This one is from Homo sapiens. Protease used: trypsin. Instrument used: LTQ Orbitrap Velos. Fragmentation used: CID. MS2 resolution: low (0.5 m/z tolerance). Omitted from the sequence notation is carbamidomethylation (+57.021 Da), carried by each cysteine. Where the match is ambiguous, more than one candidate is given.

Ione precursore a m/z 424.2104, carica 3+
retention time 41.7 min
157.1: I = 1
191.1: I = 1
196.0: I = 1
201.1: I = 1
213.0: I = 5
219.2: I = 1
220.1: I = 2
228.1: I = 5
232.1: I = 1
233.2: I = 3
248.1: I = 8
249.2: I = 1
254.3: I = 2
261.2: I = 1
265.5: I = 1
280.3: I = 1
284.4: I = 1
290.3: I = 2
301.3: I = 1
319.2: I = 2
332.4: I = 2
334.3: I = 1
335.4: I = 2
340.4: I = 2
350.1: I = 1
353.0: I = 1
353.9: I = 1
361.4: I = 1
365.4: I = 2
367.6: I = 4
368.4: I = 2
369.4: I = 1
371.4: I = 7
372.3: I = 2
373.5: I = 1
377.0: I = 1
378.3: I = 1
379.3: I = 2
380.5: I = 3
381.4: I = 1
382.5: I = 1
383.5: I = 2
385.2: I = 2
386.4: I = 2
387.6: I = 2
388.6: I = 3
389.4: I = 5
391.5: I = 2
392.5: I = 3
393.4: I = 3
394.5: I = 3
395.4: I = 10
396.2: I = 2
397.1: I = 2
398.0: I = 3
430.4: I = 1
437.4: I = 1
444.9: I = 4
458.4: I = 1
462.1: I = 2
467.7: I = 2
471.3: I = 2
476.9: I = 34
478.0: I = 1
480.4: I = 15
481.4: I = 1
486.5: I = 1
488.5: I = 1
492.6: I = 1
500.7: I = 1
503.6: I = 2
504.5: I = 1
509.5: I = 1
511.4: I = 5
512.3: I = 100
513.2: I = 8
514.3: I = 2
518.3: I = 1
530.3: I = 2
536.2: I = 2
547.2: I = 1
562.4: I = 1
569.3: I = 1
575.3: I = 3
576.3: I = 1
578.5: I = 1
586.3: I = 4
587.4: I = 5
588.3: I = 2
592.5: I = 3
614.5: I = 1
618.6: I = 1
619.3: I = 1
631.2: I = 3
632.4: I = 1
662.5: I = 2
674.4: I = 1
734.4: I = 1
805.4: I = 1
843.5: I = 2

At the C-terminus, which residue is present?
Arginine [R].

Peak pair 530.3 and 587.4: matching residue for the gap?
The separation is 57.1, consistent with glycine (G) at residue mass 57.0.

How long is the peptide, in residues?
Peptide length = 11 residues.

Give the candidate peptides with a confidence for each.
SCAFAM[Oxidation]GHLVR[Label:13C(6)]
Conf.: 99%

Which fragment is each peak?
y9++ or y4-H2O at 512.3 | y8++ at 476.9 | y10+++ at 395.4 | b2 at 248.1 | b7++ at 371.4 | y5 at 587.4 | y10++ at 592.5 | a2 at 220.1 | y4 at 530.3 | y5 iso1 at 588.3

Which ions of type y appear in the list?
y4, y5, y8 and y10.

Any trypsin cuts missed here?
Zero.

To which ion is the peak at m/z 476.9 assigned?
The signal at m/z 476.9 is annotated y8++: the last 8 residues (FAMGHLVR), charge 2+.

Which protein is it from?
Proteasome adapter and scaffold protein ECM29 (ECPAS, Q5VYK3), residues 1419 to 1429.